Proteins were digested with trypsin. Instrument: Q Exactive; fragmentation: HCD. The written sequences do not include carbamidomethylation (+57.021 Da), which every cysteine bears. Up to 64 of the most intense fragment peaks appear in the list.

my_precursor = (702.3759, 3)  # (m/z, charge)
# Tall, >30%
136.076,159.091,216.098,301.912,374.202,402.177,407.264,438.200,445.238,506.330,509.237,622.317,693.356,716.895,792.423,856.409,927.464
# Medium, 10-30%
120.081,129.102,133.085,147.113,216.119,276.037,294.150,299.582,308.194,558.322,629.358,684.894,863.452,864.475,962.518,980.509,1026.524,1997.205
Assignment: TNWLASPPLVVAYALAGSM[Oxidation]K
Est. probability: 99%
Chemical formula: C97H153N23O27S
Calculated monoisotopic mass: 2104.1027 Da
Intensity explained: 81%
Backbone bonds with an ion: 12 of 19
Neutral mass: 2104.106 Da
Interpreted peaks: 147.113 = y1, 294.150 = y2, 438.200 = y4, 509.237 = y5, 622.317 = y6, 693.356 = y7, 927.464 = y9, 1026.524 = y10, 716.895 = y14²⁺, 216.098 = b2, 402.177 = b3, 980.509 = b9, 129.102 = y1-H2O, 374.202 = y4-CH4SO, 445.238 = y5-CH4SO, 558.322 = y6-CH4SO, 629.358 = y7-CH4SO, 792.423 = y8-CH4SO, 684.894 = y14-CH4SO²⁺, 308.194 = internal PPL, 407.264 = internal PPLV, 506.330 = internal PPLVV, 136.076 = imm Y, 159.091 = imm W